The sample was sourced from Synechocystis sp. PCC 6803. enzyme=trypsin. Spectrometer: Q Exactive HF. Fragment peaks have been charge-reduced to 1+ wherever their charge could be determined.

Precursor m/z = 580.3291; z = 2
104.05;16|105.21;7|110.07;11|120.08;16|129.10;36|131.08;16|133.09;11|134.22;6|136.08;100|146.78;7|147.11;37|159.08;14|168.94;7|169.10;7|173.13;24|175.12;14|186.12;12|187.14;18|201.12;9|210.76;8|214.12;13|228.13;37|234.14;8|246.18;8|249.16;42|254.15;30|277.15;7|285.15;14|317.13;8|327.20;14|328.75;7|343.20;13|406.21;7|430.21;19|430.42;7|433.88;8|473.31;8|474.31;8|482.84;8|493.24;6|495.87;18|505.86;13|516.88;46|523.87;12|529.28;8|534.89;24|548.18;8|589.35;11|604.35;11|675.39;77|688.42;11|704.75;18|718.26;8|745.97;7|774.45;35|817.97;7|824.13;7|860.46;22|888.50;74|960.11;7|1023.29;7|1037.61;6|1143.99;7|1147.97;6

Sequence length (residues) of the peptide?
It has 11 residues.

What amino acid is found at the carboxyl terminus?
The residue is lysine (K).

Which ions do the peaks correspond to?
ion	m/z
y1	147.11
y2	246.18
y4	473.31
y5	604.35
y6	675.39
y7	774.45
y8	888.50
b2	159.08
y1-H2O	129.10
b3-H2O	254.15
a2	131.08
internal NVA	285.15
internal AMN	317.13
internal INV	327.20
internal AMNL	430.21
imm. M	104.05

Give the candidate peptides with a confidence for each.
ASINVAMNLVK, almost certain, 99%

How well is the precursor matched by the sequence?
Calculated m/z 580.3288 implies an error of +0.5 ppm.

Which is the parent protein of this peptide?
Phosphate acyltransferase (plsX, P73950), residues 84 to 94.